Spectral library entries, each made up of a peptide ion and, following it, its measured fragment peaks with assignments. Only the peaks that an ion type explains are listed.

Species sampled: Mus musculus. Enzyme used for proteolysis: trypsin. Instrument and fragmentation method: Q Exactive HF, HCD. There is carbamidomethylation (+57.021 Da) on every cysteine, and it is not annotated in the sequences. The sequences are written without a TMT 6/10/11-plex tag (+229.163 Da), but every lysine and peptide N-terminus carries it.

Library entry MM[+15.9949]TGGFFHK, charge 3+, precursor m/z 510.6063
120.081;100 = imm F
230.170;56 = intact tag
257.140;3 = FH-CO internal
257.171;21 = y2 2+
285.134;5 = FH internal
333.215;5 = a1
361.210;13 = b1
376.275;71 = y1
444.247;6 = b2-CH4SO
513.334;35 = y2
545.295;4 = b3-CH4SO
602.316;11 = b4-CH4SO
659.338;33 = b5-CH4SO
660.403;8 = y3
723.336;10 = b5
806.407;11 = b6-CH4SO
842.410;3 = a6
870.403;3 = b6
953.473;3 = b7-CH4SO
Posterior probability: 98%

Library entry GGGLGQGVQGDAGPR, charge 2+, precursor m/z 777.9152
158.092;24 = y1-NH3
175.119;28 = y1
230.170;87 = intact tag
255.145;55 = y2-NH3
259.197;17 = a1
272.172;20 = y2
285.156;14 = QGV internal
287.191;37 = b1
312.166;58 = y3-NH3
329.193;32 = y3
373.239;41 = a3
401.234;100 = b3
486.324;54 = a4
514.319;42 = b4
571.340;58 = b5
1041.507;40 = y11
1154.592;14 = y12
Posterior probability: 85%
Other possibilities: GGGLGQGVQDGAGPR - 15%

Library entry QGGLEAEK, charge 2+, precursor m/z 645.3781
230.170;100 = intact tag
330.233;15 = a1
358.228;21 = b1
376.275;26 = y1
415.250;8 = b2
472.272;14 = b3
505.318;9 = y2
557.361;11 = a4
576.356;17 = y3
585.356;12 = b4
686.403;6 = a5
705.398;8 = y4
714.398;19 = b5
785.436;9 = b6
914.477;7 = b7
932.529;13 = y7
Posterior probability: 99%

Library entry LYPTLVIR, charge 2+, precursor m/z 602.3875
136.076;9 = imm Y
158.092;9 = y1-NH3
175.119;46 = y1
230.170;100 = intact tag
271.177;8 = y2-NH3
294.181;10 = PTL-H2O internal
312.192;16 = PTL internal
315.259;22 = a1
343.254;30 = b1
411.260;11 = PTLV internal
506.317;27 = b2
686.406;7 = b4-H2O
698.455;11 = y6
704.418;17 = b4
789.508;10 = a5
817.501;15 = b5
861.519;16 = y7
Posterior probability: 99%

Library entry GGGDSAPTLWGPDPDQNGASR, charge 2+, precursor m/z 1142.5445
175.119;19 = y1
230.170;38 = intact tag
245.125;5 = y2-NH3
287.191;6 = b1
344.214;4 = b2
390.210;6 = y4
487.227;4 = y5-NH3
516.262;53 = b4
575.300;4 = a5
603.294;30 = b5
614.300;5 = y6-H2O
615.285;4 = y6-NH3
632.311;54 = y6
646.337;22 = a6
674.331;30 = b6
826.380;6 = y8-H2O
844.391;100 = y8
844.434;6 = a8
854.425;5 = b8-H2O
872.432;6 = b8
957.520;6 = a9
985.512;4 = b9
Posterior probability: 99%

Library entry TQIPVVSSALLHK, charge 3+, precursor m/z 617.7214
169.134;18 = PV-CO internal
197.128;16 = PV internal
230.170;60 = intact tag
251.150;6 = LH internal
257.171;12 = y2 2+
296.197;7 = PVV internal
331.218;8 = b1
376.275;65 = y1
431.281;4 = a2
459.276;58 = b2
513.334;63 = y2
544.365;17 = a3
572.360;100 = b3
626.419;24 = y3
739.502;7 = y4
740.486;8 = a5
768.481;45 = b5
867.548;10 = b6
1023.601;7 = b8-H2O
Posterior probability: 99%